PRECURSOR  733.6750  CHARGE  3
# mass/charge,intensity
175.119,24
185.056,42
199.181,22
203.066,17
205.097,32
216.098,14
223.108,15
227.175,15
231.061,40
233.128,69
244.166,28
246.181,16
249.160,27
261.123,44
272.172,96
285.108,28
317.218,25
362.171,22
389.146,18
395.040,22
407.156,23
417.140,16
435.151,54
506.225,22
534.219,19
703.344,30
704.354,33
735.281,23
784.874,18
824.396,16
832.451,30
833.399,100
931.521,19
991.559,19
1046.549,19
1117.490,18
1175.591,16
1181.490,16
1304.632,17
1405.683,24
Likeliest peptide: N(+0.98)DFGVPYTEEDVKNASDAVK
P(correct): 95%
Alternatives: n/a
Chemical formula: C95H143N23O37
Intensity explained: 65%
Bond coverage: 13 of 19
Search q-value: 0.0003
Measured neutral mass: 2198.003 Da
Annotation:
203.066	a2
205.097	internal FG
231.061	b2
233.128	internal PY-CO
246.181	y2
261.123	internal PY
317.218	y3
362.171	internal PYT
407.156	a4
417.140	b4-H2O
435.151	b4
506.225	a5
534.219	b5
703.344	y13^2
704.354	y7
735.281	internal PYTEED
784.874	y14^2
824.396	y15-H2O^2
832.451	y8
833.399	y15^2
931.521	y9
1046.549	y10
1175.591	y11
1304.632	y12
1405.683	y13

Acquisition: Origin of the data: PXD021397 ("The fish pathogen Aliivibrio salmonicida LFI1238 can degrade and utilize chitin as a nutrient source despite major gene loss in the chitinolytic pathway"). In terms of species, the sample is from Aliivibrio salmonicida LFI1238. Sample conditions: strain: LFI1238; medium: minimal medium with 1% beta-chitin as sole carbon source; time: mid-exponential phase. Digestion enzyme: trypsin. Run on Q Exactive, fragmented with HCD.